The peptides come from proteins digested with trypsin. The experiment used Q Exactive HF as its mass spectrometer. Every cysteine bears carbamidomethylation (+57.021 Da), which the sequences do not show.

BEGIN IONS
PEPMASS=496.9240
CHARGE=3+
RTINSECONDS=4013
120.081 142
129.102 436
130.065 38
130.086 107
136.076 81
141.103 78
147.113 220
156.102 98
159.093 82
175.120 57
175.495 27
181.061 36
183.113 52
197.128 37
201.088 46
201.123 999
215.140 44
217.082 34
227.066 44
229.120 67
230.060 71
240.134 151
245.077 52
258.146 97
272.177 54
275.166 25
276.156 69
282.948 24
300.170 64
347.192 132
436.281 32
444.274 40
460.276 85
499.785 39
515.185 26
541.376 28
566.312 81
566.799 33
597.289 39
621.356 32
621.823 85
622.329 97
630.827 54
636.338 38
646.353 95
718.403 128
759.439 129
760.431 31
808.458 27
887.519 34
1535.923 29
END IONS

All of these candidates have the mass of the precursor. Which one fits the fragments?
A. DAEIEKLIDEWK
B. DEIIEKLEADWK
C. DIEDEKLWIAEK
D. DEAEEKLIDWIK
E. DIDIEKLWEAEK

Option C.

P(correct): 0.99
Assignments: a2+ = 201.123 | y1-H2O+ = 129.102 | y1+ = 147.113 | y3+ = 347.192 | y6+ = 759.439 | y1-NH3+ = 130.086 | y2-H2O+ = 258.146 | y10-H2O++ isotope = 622.329 | y5+ = 646.353 | y4+ = 460.276 | y10-H2O++ = 621.823 | W immonium = 159.093 | y9++ = 566.312 | y2+ = 276.156 | b2+ = 229.120 | internal LW = 300.170 | internal LW-CO = 272.177 | y10++ = 630.827 | internal ED = 245.077 | internal AE = 201.088 | internal ED-H2O = 227.066 | y7++ = 444.274 | y8-H2O++ = 499.785 | internal ED-CO = 217.082